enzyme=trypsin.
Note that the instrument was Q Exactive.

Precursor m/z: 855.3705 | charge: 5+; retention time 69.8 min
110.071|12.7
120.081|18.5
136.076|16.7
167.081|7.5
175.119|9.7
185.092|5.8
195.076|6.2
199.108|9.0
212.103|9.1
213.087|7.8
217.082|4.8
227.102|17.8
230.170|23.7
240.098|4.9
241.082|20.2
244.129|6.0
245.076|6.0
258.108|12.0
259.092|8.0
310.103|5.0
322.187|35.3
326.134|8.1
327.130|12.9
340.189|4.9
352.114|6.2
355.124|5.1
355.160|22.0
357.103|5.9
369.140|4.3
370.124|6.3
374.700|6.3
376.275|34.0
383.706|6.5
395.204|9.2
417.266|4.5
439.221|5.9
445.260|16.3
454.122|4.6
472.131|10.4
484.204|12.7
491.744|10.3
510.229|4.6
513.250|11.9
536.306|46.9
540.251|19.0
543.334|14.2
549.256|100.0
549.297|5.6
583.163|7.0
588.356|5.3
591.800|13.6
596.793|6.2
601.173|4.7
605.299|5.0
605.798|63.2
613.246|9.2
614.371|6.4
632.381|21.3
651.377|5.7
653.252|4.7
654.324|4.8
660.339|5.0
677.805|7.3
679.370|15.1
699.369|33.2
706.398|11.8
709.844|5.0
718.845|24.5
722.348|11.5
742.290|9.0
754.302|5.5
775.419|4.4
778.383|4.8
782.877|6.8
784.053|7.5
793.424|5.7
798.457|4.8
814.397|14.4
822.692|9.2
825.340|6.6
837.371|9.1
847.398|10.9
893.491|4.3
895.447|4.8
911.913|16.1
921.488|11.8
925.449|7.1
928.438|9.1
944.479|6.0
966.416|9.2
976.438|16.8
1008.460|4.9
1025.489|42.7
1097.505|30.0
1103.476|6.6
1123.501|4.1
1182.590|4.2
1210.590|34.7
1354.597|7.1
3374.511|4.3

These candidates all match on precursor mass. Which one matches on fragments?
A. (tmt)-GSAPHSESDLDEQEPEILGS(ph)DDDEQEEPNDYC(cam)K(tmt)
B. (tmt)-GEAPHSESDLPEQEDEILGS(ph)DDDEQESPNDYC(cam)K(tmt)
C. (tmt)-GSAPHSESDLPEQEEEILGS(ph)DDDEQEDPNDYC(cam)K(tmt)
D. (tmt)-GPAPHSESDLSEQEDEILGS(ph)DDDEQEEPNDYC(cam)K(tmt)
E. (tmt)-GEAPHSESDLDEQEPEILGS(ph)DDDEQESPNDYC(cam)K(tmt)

C, i.e. (tmt)-GSAPHSESDLPEQEEEILGS(ph)DDDEQEDPNDYC(cam)K(tmt). The counts of b and y ions that match are 17 for A, 7 for B, 23 for C, 11 for D and 7 for E.

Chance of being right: 0.90
Explained peaks:
376.275,y1
536.306,y2
699.369,y3
814.397,y4
928.438,y5
1025.489,y6
513.250,y6++
445.260,b3
679.370,b5
340.189,b5++
383.706,b6++
895.447,b7
491.744,b8++
1097.505,b9
549.256,b9++
1210.590,b10
605.798,b10++
654.324,b11++
718.845,b12++
782.877,b13++
847.398,b14++
911.913,b15++
976.438,b16++
1008.460,y6-NH3
1123.501,y7-NH3
374.700,b6-H2O++
439.221,b7-H2O++
540.251,b9-H2O++
596.793,b10-H2O++
709.844,b12-H2O++
417.266,a3
651.377,a5
1182.590,a10
185.092,internal DP-CO
199.108,internal PE-CO
212.103,internal PN
213.087,internal DP
217.082,internal SE
227.102,internal PE
240.098,internal EQ-H2O
241.082,internal EE-H2O
245.076,internal DE
258.108,internal EQ
259.092,internal EE
327.130,internal DPN
355.160,internal PEQ
484.204,internal PEQE
613.246,internal PEQEE
653.252,internal PHSESD
742.290,internal PEQEEE
110.071,H immonium
136.076,Y immonium
230.170,intact tag